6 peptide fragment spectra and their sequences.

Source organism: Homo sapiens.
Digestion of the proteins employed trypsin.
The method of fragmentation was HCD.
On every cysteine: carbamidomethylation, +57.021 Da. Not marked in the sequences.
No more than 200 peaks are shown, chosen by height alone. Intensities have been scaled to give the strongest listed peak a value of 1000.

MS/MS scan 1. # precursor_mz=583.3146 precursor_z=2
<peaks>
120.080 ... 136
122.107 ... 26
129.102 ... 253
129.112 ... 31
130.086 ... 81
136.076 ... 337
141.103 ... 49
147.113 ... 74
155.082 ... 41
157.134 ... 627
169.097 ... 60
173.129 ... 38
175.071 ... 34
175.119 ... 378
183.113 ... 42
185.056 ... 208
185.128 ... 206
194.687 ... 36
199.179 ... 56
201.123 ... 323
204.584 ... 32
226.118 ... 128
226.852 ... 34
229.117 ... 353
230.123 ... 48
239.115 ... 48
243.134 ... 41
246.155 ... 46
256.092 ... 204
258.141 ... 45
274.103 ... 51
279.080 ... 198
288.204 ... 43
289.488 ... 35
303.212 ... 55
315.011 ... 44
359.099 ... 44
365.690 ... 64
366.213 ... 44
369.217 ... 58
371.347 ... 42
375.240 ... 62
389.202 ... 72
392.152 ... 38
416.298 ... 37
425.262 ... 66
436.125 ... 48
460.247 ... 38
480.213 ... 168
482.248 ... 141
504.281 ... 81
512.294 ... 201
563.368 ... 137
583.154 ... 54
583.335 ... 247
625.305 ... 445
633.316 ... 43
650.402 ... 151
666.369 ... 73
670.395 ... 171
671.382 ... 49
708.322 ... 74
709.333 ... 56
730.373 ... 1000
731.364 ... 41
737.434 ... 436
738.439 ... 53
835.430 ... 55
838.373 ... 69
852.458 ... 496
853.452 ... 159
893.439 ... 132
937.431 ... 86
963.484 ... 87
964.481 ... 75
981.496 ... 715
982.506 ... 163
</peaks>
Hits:
- ALEDSSFLKR (prob. 0.99)
Molecular formula: C51H84N14O17
Intensity explained: 37%
Source protein: LIM domain only protein 7 (LMO7, Q8WWI1)
Position in protein: 207-216
Order not shown by the fragments: A1-L2
Ion assignments: 120.080 [F immonium]; 157.134 [a2]; 175.119 [y1]; 185.128 [b2]; 303.212 [y2]; 369.217 [y6^2]; 416.298 [y3]; 482.248 [y8-H2O^2]; 563.368 [y4]; 650.402 [y5]; 737.434 [y6]; 738.439 [y6 13C]; 835.430 [y7-NH3]; 852.458 [y7]; 963.484 [y8-H2O]; 964.481 [y8-H2O 13C]; 981.496 [y8]; 982.506 [y8 13C]

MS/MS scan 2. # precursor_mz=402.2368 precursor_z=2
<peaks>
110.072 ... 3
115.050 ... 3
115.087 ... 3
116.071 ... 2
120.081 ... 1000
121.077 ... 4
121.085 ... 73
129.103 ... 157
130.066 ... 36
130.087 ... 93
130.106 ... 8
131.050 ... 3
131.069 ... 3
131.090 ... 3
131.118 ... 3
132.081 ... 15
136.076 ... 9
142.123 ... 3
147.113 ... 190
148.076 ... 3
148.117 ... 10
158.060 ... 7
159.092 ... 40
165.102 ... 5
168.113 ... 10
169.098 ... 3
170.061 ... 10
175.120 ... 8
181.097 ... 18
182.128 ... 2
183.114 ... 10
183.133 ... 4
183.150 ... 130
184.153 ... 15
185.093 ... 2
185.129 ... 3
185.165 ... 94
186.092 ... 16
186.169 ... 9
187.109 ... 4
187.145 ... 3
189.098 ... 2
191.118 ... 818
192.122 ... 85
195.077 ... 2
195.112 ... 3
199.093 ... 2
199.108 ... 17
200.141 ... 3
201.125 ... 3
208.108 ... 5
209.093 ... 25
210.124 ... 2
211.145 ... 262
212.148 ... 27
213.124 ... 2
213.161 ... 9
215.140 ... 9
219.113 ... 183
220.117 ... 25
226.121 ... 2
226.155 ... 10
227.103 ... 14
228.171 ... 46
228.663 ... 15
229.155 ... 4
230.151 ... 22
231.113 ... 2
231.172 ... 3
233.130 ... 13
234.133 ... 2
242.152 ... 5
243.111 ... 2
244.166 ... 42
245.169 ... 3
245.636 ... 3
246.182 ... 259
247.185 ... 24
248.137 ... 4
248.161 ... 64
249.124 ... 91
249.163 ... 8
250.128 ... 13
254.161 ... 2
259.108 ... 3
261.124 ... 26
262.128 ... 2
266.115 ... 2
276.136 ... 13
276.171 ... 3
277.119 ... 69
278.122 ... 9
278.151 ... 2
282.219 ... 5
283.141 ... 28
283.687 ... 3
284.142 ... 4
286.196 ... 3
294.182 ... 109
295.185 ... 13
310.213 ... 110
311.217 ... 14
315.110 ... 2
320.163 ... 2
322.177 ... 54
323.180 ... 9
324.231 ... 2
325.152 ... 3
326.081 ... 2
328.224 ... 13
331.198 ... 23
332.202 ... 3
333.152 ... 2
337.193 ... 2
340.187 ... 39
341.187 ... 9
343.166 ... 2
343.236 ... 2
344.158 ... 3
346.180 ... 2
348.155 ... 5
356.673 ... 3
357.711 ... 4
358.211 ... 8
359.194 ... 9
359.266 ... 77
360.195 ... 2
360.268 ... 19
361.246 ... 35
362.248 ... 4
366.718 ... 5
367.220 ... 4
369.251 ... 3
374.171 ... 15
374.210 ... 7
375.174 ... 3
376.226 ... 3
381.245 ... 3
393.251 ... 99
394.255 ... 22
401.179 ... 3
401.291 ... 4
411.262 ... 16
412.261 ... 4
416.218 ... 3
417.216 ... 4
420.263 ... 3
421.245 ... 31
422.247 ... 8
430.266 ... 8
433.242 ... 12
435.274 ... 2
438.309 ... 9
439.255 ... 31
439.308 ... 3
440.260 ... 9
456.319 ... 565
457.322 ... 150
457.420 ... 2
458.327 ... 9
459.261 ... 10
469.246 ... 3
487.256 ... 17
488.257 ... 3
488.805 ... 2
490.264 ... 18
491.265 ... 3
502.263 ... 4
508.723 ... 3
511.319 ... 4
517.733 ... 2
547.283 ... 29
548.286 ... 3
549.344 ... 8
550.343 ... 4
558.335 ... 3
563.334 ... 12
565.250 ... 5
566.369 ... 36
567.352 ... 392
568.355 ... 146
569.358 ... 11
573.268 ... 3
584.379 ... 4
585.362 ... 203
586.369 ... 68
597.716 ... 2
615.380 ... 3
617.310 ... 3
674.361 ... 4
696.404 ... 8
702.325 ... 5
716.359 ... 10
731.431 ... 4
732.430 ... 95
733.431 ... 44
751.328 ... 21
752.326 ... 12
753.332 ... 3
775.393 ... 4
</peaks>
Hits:
- AFQ[Deamidated]PLVK (prob. 0.99)
Molecular formula: C39H62N8O10
Intensity explained: 73%
Source protein: Deoxyribonuclease-2-alpha (DNASE2, O00115)
Position in protein: 336-342
Order not shown by the fragments: none
Ion assignments: 120.081 [F immonium]; 121.085 [F immonium 13C]; 129.103 [y1-H2O]; 130.087 [y1-NH3]; 130.106 [y1-H2O 13C]; 147.113 [y1]; 148.117 [y1 13C]; 183.150 [internal-PL-CO]; 184.153 [internal-PL-CO 13C]; 185.165 [internal-LV-CO]; 186.169 [internal-LV-CO 13C]; 191.118 [a2]; 192.122 [a2 13C]; 199.108 [internal-Q[Deamidated]P-CO]; 211.145 [internal-PL]; 212.148 [internal-PL 13C]; 213.161 [internal-LV]; 219.113 [b2]; 220.117 [b2 13C]; 227.103 [internal-Q[Deamidated]P]; 228.171 [y2-H2O]; 228.663 [y4^2]; 229.155 [y2-NH3]; 246.182 [y2]; 247.185 [y2 13C]; 249.124 [internal-FQ[Deamidated]-CO]; 250.128 [internal-FQ[Deamidated]-CO 13C]; 277.119 [internal-FQ[Deamidated]]; 278.122 [internal-FQ[Deamidated] 13C]; 310.213 [internal-PLV]; 311.217 [internal-PLV 13C]; 320.163 [a3]; 340.187 [internal-Q[Deamidated]PL]; 341.187 [internal-Q[Deamidated]PL 13C]; 348.155 [b3]; 359.266 [y3]; 360.268 [y3 13C]; 366.718 [y6^2]; 367.220 [y6^2 13C]; 374.171 [internal-FQ[Deamidated]P]; 375.174 [internal-FQ[Deamidated]P 13C]; 438.309 [y4-H2O]; 439.255 [internal-Q[Deamidated]PLV]; 440.260 [internal-Q[Deamidated]PLV 13C]; 456.319 [y4]; 457.322 [y4 13C]; 458.327 [y4 13C2]; 487.256 [internal-FQ[Deamidated]PL]; 488.257 [internal-FQ[Deamidated]PL 13C]; 585.362 [y5]; 586.369 [y5 13C]; 732.430 [y6]; 733.431 [y6 13C]

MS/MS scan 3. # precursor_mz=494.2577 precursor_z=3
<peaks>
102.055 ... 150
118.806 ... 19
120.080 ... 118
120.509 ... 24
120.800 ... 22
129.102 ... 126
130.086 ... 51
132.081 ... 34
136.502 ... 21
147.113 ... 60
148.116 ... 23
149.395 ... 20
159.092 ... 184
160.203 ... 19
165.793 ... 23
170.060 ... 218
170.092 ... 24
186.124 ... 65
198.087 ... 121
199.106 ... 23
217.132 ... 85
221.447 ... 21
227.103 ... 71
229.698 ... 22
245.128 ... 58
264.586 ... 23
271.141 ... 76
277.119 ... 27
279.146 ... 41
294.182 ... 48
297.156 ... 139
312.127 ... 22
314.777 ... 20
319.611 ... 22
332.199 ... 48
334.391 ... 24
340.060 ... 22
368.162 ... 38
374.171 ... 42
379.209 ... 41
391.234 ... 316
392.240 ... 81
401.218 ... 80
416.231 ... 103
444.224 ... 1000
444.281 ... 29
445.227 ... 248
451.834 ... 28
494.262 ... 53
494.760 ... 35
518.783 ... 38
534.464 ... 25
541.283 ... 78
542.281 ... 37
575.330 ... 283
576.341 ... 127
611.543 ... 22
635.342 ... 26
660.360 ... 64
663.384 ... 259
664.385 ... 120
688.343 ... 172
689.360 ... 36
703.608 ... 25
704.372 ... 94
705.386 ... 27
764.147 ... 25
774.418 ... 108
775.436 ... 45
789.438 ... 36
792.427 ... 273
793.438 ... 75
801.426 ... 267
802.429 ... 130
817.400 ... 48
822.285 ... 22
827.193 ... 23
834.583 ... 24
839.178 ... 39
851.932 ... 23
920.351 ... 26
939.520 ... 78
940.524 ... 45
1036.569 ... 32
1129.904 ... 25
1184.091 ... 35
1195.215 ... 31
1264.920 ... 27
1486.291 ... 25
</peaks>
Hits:
- [Gln->pyro-Glu]-QSVFPFESGKPFK (prob. 0.90)
Molecular formula: C72H101N15O19
Intensity explained: 28%
Source protein: Galectin-3 (LGALS3, P17931)
Position in protein: 187-199
Order not shown by the fragments: Q1-F4, P5-F6, G9-K10
Ion assignments: 102.055 [E immonium]; 120.080 [F immonium]; 129.102 [y1-H2O]; 130.086 [y1-NH3]; 147.113 [y1]; 294.182 [y2]; 332.199 [y6^2]; 374.171 [internal-PFE]; 391.234 [y3]; 392.240 [y3 13C]; 518.783 [y9^2]; 576.341 [y5]; 663.384 [y6]; 664.385 [y6 13C]; 774.418 [y7-H2O]; 792.427 [y7]; 1036.569 [y9]

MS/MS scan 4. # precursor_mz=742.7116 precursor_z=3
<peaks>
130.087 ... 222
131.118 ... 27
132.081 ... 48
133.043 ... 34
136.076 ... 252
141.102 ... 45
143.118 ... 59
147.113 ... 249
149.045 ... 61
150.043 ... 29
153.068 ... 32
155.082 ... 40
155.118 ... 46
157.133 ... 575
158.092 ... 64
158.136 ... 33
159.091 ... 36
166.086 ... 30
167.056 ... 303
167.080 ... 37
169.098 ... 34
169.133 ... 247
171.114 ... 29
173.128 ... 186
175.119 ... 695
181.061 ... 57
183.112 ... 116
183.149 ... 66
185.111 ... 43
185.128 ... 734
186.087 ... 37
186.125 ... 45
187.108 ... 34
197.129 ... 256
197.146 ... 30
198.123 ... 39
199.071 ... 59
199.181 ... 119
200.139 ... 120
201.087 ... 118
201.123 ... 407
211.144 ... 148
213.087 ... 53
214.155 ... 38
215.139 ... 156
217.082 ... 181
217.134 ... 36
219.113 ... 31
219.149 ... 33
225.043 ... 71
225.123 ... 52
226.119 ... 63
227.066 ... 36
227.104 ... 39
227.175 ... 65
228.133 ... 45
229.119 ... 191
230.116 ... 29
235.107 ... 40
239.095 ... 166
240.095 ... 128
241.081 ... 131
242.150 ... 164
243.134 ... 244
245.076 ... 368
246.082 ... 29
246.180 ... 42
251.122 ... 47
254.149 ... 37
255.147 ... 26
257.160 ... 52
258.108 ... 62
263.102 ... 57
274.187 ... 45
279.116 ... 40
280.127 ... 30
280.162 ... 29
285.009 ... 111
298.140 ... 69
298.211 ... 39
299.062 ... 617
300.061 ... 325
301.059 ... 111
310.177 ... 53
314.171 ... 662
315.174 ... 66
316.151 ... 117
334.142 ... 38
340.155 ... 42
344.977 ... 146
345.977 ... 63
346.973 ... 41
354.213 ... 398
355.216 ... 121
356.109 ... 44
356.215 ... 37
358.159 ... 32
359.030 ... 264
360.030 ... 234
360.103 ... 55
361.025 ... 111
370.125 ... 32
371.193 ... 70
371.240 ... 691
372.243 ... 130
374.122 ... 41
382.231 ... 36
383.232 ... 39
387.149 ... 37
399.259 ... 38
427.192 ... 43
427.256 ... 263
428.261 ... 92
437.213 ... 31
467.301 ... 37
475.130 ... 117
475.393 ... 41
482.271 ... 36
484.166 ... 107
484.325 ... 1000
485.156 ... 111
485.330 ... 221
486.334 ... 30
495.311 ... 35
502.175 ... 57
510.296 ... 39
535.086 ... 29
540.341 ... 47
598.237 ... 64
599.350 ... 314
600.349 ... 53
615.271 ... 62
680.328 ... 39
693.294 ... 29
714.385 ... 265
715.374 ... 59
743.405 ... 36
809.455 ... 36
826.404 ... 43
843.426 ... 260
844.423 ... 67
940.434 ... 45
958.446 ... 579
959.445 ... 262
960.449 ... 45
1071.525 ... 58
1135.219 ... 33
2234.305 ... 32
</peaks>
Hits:
- ALEILQEEDLIDEDDIPVR via the M+1 peak (prob. 0.90)
Molecular formula: C96H157N23O37
Intensity explained: 62%
Order not shown by the fragments: A1-L2, Q6-L10
Ion assignments: 157.133 [a2]; 158.092 [y1-NH3]; 158.136 [a2 13C]; 169.133 [internal-PV-CO]; 175.119 [y1]; 183.149 [internal-IP-CO]; 185.128 [b2]; 186.125 [y3^2]; 197.129 [internal-PV]; 199.181 [internal-IL-CO]; 201.123 [internal-DL-CO]; 211.144 [internal-IP]; 214.155 [internal-LQ-CO]; 215.139 [internal-LE-CO]; 217.082 [internal-ED-CO]; 225.123 [internal-LE-H2O]; 227.066 [internal-ED-H2O]; 227.175 [internal-IL]; 229.119 [internal-DL]; 230.116 [internal-QE-CO]; 242.150 [internal-LQ]; 243.134 [internal-LE]; 245.076 [internal-ED]; 246.082 [internal-ED 13C]; 257.160 [y2-NH3]; 258.108 [internal-QE]; 274.187 [y2]; 314.171 [b3]; 315.174 [b3 13C]; 354.213 [y3-NH3]; 355.216 [y3-NH3 13C]; 356.109 [internal-EED-H2O]; 358.159 [internal-EDL]; 360.103 [internal-DED]; 371.193 [internal-LQE]; 371.240 [y3]; 372.243 [y3 13C]; 374.122 [internal-EED]; 387.149 [internal-QEE]; 399.259 [a4]; 427.256 [b4]; 428.261 [b4 13C]; 467.301 [y4-NH3]; 475.130 [internal-DEDD]; 484.325 [y4]; 485.330 [y4 13C]; 486.334 [y4 13C2]; 502.175 [internal-QEED]; 540.341 [b5]; 599.350 [y5]; 600.349 [y5 13C]; 714.385 [y6]; 826.404 [y7-NH3]; 843.426 [y7]; 844.423 [y7 13C]; 940.434 [y8-H2O]; 958.446 [y8]; 959.445 [y8 13C]; 960.449 [y8 13C2]; 1071.525 [y9]

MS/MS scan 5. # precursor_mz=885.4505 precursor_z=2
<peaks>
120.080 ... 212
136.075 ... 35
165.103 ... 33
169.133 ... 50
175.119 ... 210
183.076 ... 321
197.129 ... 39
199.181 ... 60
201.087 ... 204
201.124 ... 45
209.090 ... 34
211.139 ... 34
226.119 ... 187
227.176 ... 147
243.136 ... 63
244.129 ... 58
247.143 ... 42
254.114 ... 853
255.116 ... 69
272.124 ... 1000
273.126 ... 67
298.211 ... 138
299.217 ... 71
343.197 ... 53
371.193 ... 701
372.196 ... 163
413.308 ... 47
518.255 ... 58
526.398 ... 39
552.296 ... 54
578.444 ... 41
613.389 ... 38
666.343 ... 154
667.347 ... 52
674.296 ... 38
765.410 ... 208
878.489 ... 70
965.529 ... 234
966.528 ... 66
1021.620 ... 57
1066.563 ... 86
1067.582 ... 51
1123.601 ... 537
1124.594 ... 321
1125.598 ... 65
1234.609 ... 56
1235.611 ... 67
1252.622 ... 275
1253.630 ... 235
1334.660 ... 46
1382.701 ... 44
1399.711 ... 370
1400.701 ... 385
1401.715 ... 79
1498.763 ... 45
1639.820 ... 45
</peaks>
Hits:
- [Acetyl]-ASAVFEGTSLVNMFVR (prob. 0.99)
Molecular formula: C79H124N20O24S
Intensity explained: 80%
Source protein: PX domain-containing protein 1 (PXDC1, Q5TGL8)
Position in protein: 2-17
Order not shown by the fragments: A1-S2, M13-V15
Ion assignments: 120.080 [F immonium]; 175.119 [y1]; 183.076 [b2-H2O]; 201.087 [b2]; 201.124 [internal-SL]; 244.129 [a3]; 247.143 [internal-VF]; 254.114 [b3-H2O]; 255.116 [b3-H2O 13C]; 272.124 [b3]; 273.126 [b3 13C]; 343.197 [a4]; 371.193 [b4]; 372.196 [b4 13C]; 518.255 [b5]; 552.296 [y4]; 666.343 [y5]; 667.347 [y5 13C]; 765.410 [y6]; 878.489 [y7]; 965.529 [y8]; 966.528 [y8 13C]; 1066.563 [y9]; 1123.601 [y10]; 1124.594 [y10 13C]; 1125.598 [y10 13C2]; 1234.609 [y11-H2O]; 1235.611 [y11-NH3]; 1252.622 [y11]; 1253.630 [y11 13C]; 1382.701 [y12-NH3]; 1399.711 [y12]; 1498.763 [y13]; 1639.820 [y15-NH3]

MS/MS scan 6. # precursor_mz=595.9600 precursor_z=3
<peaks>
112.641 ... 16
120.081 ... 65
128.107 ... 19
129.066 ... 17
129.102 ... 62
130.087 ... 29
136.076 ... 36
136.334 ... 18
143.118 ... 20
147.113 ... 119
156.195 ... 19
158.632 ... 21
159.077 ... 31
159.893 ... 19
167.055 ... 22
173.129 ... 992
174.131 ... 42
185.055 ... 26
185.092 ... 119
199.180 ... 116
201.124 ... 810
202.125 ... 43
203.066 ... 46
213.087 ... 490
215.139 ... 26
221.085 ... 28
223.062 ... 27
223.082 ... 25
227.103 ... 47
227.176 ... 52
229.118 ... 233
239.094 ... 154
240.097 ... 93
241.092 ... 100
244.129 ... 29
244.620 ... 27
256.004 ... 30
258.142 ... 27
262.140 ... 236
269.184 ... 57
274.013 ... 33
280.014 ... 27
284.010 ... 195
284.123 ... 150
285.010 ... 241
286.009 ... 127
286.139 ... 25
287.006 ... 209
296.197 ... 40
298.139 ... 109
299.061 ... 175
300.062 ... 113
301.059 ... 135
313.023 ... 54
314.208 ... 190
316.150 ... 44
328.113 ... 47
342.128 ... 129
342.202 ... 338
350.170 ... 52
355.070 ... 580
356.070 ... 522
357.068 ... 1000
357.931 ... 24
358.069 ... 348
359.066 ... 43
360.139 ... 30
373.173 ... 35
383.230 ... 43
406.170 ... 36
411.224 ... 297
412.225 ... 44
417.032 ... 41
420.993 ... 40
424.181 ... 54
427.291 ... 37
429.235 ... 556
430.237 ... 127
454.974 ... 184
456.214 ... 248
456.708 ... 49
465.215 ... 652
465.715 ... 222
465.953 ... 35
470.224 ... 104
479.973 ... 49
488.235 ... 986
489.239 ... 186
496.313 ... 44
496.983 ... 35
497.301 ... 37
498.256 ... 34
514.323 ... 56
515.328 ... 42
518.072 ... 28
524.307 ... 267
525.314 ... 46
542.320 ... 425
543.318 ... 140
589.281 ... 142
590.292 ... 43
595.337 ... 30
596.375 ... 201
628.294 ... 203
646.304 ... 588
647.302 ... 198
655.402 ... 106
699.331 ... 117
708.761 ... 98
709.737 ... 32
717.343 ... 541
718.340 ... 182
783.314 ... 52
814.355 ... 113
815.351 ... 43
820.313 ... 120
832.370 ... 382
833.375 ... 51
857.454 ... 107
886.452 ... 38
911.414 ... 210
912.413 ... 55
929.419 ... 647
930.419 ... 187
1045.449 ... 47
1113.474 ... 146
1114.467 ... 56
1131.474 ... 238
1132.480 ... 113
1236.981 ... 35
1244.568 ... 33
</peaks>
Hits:
- SLLDIISDPDAGTPEDK (prob. 0.90)
Molecular formula: C76H124N18O31
Intensity explained: 67%
Source protein: Sec1 family domain-containing protein 1 (SCFD1, Q8WVM8)
Position in protein: 437-453
Order not shown by the fragments: S1-L2, S7-D8, P14-E15
Ion assignments: 129.066 [internal-AG]; 129.102 [y1-H2O]; 130.087 [y1-NH3]; 147.113 [y1]; 159.077 [internal-GT]; 173.129 [a2]; 174.131 [a2 13C]; 185.055 [internal-SD-H2O]; 185.092 [internal-DP-CO]; 199.180 [internal-LL-CO]; 201.124 [b2]; 202.125 [b2 13C]; 203.066 [internal-SD]; 213.087 [internal-DP]; 227.103 [internal-PE]; 227.176 [internal-LL]; 229.118 [internal-LD]; 244.129 [y2-H2O]; 244.620 [y4^2]; 262.140 [y2]; 284.123 [internal-PDA]; 286.139 [y5-H2O^2]; 296.197 [b3-H2O]; 298.139 [internal-ISD-H2O]; 314.208 [b3]; 316.150 [internal-ISD]; 328.113 [internal-DPD]; 342.128 [internal-PED]; 342.202 [internal-LLD]; 350.170 [y7-H2O^2]; 373.173 [y3-H2O]; 411.224 [b4-H2O]; 412.225 [b4-H2O 13C]; 429.235 [b4]; 430.237 [b4 13C]; 456.214 [y9-H2O^2]; 465.215 [y9^2]; 465.715 [y9^2 13C]; 470.224 [y4-H2O]; 488.235 [y4]; 489.239 [y4 13C]; 514.323 [a5]; 524.307 [b5-H2O]; 525.314 [b5-H2O 13C]; 542.320 [b5]; 543.318 [b5 13C]; 589.281 [y5]; 590.292 [prec-NH3^3]; 628.294 [y6-H2O]; 646.304 [y6]; 655.402 [b6]; 699.331 [y7-H2O]; 717.343 [y7]; 718.340 [y7 13C]; 814.355 [y8-H2O]; 832.370 [y8]; 833.375 [y8 13C]; 857.454 [b8]; 911.414 [y9-H2O]; 912.413 [y9-H2O 13C]; 929.419 [y9]; 930.419 [y9 13C]; 1113.474 [y11-H2O]; 1131.474 [y11]; 1132.480 [y11 13C]; 1244.568 [y12]